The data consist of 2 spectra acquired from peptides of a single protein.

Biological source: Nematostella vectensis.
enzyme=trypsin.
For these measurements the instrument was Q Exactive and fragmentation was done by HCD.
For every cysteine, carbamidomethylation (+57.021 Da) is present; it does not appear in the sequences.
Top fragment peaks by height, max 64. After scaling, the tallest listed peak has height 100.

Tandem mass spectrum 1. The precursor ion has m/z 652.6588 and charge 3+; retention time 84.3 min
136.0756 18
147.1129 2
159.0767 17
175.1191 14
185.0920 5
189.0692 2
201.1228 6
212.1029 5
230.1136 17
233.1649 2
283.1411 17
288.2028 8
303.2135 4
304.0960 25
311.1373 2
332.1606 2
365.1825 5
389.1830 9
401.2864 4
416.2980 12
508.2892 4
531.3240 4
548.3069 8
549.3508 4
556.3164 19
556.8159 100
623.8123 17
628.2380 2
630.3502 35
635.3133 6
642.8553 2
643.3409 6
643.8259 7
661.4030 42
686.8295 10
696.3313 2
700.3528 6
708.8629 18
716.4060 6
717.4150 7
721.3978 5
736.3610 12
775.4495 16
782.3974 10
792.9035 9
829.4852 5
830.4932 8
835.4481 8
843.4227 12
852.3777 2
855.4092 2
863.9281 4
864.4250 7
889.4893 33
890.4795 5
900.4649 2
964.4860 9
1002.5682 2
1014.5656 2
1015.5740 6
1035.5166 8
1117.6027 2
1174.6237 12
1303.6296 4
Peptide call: TGAYFLGPNAENGN[+0.9840]VFKR, 0.90; or TGAYFLGPNAEN[+0.9840]GNVFKR, 0.05
Marked peaks under the best match:
* 175.1191 = y1
* 303.2135 = y2
* 549.3508 = y4
* 721.3978 = y6
* 835.4481 = y7
* 964.4860 = y8
* 1035.5166 = y9
* 623.8123 = y11++
* 1303.6296 = y12
* 708.8629 = y13++
* 782.3974 = y14++
* 863.9281 = y15++
* 159.0767 = b2
* 230.1136 = b3
* 700.3528 = y13-NH3++
* 855.4092 = y15-NH3++
* 212.1029 = b3-H2O
* 635.3133 = b6-H2O
* 283.1411 = internal PNA
* 136.0756 = imm. Y
* 864.4250 = y15++ isotope

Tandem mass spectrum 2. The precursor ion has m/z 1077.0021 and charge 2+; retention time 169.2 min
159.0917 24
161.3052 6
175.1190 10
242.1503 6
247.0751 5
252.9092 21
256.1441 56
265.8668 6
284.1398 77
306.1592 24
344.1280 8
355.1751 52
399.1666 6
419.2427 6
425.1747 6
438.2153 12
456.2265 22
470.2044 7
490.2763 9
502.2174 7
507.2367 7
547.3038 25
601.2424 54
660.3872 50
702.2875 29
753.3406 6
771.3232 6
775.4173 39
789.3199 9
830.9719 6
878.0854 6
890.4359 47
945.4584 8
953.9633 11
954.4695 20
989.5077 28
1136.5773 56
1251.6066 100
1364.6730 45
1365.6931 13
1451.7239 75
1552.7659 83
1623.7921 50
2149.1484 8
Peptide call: MDPWATSIDFVDDLGAIMR, 0.99
Marked peaks:
* 175.1190 = y1
* 306.1592 = y2
* 419.2427 = y3
* 490.2763 = y4
* 547.3038 = y5
* 660.3872 = y6
* 775.4173 = y7
* 890.4359 = y8
* 989.5077 = y9
* 1136.5773 = y10
* 1251.6066 = y11
* 1364.6730 = y12
* 1451.7239 = y13
* 1552.7659 = y14
* 1623.7921 = y15
* 953.9633 = y17++
* 247.0751 = b2
* 344.1280 = b3
* 601.2424 = b5
* 702.2875 = b6
* 789.3199 = b7
* 945.4584 = y17-NH3++
* 771.3232 = b7-H2O
* 242.1503 = internal LGA
* 256.1441 = internal PW-CO
* 284.1398 = internal PW
* 355.1751 = internal PWA
* 399.1666 = internal DPW
* 456.2265 = internal PWAT
* 470.2044 = internal DPWA
* 159.0917 = imm. W
* 954.4695 = y17++ isotope

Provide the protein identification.
Uncharacterized protein (NEMVEDRAFT_v1g208016, A7S7J3).

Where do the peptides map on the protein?
TGAYFLGPNAENGNVFKR (24-41), MDPWATSIDFVDDLGAIMR (663-681).

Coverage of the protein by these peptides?
Of 696 residues, they cover 37 (5%).